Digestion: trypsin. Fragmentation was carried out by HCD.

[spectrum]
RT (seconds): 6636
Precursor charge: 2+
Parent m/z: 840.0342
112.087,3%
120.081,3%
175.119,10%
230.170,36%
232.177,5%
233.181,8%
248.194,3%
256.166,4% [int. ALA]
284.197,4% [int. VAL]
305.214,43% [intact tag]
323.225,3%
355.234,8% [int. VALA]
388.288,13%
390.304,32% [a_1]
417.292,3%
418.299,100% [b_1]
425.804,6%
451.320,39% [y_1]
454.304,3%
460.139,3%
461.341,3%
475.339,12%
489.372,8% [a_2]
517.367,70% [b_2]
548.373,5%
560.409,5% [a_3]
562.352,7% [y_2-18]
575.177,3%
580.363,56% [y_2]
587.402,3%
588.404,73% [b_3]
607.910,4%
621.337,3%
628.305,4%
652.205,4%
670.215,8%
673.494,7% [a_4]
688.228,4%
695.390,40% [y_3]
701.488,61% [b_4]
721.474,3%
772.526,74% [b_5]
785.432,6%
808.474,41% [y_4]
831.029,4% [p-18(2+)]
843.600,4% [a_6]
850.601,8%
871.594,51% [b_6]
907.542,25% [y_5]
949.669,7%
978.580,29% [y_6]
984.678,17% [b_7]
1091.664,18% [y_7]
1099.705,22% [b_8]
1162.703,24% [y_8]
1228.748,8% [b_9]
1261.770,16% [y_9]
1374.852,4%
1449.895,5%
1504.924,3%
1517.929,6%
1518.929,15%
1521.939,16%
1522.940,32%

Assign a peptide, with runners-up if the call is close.
[TMTpro]-LVALAVIDEK[TMTpro]
Estimated probability: 0.99
Could also be: none

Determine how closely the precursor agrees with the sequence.
Compared with the calculated m/z (840.0336), the error amounts to +0.7 ppm.

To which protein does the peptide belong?
Protein disulfide-isomerase TMX3 (TMX3, Q96JJ7, Homo sapiens), residues 248 to 257.